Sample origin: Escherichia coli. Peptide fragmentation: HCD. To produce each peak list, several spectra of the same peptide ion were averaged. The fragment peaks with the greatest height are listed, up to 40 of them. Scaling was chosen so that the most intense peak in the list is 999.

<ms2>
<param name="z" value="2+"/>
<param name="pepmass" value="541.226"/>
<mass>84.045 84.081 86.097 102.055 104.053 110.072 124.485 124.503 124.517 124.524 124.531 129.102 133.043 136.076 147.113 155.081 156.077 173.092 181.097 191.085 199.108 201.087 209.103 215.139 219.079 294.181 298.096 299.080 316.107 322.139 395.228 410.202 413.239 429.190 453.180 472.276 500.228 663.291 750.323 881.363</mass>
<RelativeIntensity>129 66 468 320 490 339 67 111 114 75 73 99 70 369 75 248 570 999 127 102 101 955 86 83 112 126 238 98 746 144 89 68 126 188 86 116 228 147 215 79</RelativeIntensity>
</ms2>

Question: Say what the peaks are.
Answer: 156.08 -> y1, 316.11 -> y2, 429.19 -> y3, 500.23 -> y4, 663.29 -> y5, 750.32 -> y6, 881.36 -> y7, 201.09 -> b2, 298.10 -> y2-H2O, 173.09 -> a2, 191.09 -> internal MS-CO, 219.08 -> internal MS, 322.14 -> internal SYA, 453.18 -> internal MSYA, 84.05 -> imm(E-H2O), 86.10 -> imm(L/I), 102.06 -> imm(E), 104.05 -> imm(M), 110.07 -> imm(H), 133.04 -> imm(C(cam)), 136.08 -> imm(Y)

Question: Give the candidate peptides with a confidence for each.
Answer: AEMSYAIC(+57.02)H (confidence 0.99)

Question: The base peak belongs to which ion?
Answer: At m/z 173.092: a2, corresponding to the first 2 residues (AE), charge 1+, minus CO.

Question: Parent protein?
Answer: 5,10-methylenetetrahydrofolate reductase (metF, P0AEZ1), residues 280 to 288.

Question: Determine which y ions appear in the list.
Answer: y1, y2, y3, y4, y5, y6 and y7.